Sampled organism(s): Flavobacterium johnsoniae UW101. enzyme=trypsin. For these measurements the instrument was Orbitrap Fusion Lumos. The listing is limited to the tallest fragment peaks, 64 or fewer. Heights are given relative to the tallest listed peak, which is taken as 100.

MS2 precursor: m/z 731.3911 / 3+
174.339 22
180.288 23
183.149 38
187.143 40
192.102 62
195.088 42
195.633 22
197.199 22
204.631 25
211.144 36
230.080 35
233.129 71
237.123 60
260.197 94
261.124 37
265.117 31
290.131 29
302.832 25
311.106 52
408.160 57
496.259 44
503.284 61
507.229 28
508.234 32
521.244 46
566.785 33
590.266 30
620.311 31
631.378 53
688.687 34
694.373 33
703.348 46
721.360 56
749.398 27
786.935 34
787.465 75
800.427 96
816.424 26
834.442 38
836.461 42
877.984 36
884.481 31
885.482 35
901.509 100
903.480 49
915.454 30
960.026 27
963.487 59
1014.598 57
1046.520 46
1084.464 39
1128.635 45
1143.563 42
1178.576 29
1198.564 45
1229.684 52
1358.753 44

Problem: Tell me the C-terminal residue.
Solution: K, lysine.

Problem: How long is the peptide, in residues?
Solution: Length: 19 residues.

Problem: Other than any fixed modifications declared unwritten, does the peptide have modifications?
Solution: Yes, it is modified: oxidation on M4.

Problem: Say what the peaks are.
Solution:
183.149  a2
211.144  b2
233.129  internal PY-CO
260.197  y2
261.124  internal PY
311.106  internal YM(ox)
408.160  internal PYM(ox)
503.284  y4
507.229  internal PYM(ox)V
521.244  b4
620.311  b5
631.378  y5
703.348  b6-H2O
721.360  b6
786.935  y14²⁺
787.465  y7
834.442  b7
836.461  y15²⁺
884.481  y8-NH3
901.509  y8
963.487  b8
1014.598  y9
1046.520  b9-H2O
1128.635  y10
1178.576  b10
1229.684  y11

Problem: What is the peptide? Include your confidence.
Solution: LPYM(ox)VTLETNLNGVKNEIK, probability 90%; alternatively PLYM(ox)VTLETNLNGVKNEIK, probability 10%
The peaks leave doubt about the order of one residue pair.